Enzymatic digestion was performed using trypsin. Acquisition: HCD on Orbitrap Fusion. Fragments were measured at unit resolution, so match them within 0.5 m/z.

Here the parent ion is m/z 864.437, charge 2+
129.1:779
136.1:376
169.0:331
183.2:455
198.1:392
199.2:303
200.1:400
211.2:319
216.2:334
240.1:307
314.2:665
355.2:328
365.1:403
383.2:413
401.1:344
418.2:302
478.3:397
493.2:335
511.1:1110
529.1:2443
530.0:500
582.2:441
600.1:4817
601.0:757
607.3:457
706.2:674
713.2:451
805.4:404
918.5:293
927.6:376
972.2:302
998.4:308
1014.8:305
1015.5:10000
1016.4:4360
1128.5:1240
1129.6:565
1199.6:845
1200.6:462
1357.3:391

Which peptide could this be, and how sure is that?
(-17.03)-QDSSQAIPLVVESCIR
Confidence: very high, 99%

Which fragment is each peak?
314.2: b3
383.2: b4-H2O
401.1: b4
478.3: y4
511.1: b5-H2O
529.1: b5
530.0: b5 iso1
582.2: b6-H2O
600.1: b6
601.0: b6 iso1
607.3: y5
706.2: y6
713.2: b7
805.4: y7
918.5: y8
1015.5: y9
1016.4: y9 iso1
1128.5: y10
1129.6: y10 iso1
1199.6: y11
1200.6: y11 iso1

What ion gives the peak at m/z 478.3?
It is y4 at m/z 478.3: the last 4 residues (SCIR), charge 1+.

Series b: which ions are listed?
b3, b4, b5, b6 and b7.